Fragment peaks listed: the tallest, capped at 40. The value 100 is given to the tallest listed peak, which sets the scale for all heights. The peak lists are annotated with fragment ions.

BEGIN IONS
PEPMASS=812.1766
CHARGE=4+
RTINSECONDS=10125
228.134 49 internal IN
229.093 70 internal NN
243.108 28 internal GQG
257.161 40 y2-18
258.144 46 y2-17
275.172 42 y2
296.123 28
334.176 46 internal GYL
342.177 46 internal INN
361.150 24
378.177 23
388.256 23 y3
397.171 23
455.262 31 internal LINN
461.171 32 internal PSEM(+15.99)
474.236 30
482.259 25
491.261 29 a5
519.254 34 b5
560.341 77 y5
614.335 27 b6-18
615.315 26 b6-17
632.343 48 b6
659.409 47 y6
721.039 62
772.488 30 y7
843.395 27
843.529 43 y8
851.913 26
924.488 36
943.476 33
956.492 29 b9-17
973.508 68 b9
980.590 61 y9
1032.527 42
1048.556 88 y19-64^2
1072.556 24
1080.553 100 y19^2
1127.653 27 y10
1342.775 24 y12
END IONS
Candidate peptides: {"IGQGYLINNLPSEM(+15.99)VEESKFHALVTALQK": "90%"}
Modifications: oxidation on M14
Formula: C145H233N37O45S
Precursor mass error: -0.9 ppm
Bonds covered: 13 of 28
Measured neutral mass: 3244.677 Da
Order taken from the database: I1-Y5, I7-N9, P11-E17, S18-K19, T25-A26, Q28-K29

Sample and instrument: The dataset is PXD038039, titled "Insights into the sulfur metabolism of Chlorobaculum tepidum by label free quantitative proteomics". The sample was obtained from Chlorobaculum tepidum TLS. Conditions of this sample: material: whole cell lysate; time: 40 hours post incubation. Protease used: trypsin. Dissociation method: HCD.